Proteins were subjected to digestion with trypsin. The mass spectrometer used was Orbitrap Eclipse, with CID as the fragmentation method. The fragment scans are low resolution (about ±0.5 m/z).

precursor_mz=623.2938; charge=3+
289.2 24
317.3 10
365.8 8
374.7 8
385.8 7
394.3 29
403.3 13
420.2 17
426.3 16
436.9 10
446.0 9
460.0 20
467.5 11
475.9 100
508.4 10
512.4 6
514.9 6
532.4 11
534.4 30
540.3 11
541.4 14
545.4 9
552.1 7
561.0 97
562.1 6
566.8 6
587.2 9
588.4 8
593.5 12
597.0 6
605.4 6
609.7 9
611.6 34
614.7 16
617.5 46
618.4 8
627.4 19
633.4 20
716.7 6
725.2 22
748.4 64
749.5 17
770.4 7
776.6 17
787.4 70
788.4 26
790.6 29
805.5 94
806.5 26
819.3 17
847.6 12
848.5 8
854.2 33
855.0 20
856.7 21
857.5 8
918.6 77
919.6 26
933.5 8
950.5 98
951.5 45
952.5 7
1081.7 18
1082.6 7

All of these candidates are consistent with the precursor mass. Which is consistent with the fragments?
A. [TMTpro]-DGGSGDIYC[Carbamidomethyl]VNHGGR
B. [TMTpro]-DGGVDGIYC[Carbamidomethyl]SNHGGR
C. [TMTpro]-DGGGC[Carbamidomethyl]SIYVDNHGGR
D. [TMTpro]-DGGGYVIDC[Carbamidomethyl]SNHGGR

Select B ([TMTpro]-DGGVDGIYC[Carbamidomethyl]SNHGGR).

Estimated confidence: confident, 99%
Fragment assignments: 289.2 y3, 394.3 y7^2, 420.2 b1, 426.3 y4, 460.0 b7^2, 475.9 y8^2, 532.4 y9^2 or b8-18^2, 534.4 b3, 540.3 y5, 541.4 b8^2, 561.0 y10^2, 605.4 a4, 617.5 parent-18^3, 627.4 y6, 633.4 b4, 725.2 y14^2, 748.4 b5, 749.5 b5+i, 770.4 y7-17, 787.4 y7, 788.4 y7+i, 790.6 b12^2, 805.5 b6, 806.5 b6+i, 819.3 b13^2, 847.6 b14^2, 918.6 b7, 919.6 b7+i, 933.5 y8-17, 950.5 y8, 951.5 y8+i, 1081.7 b8, 1082.6 b8+i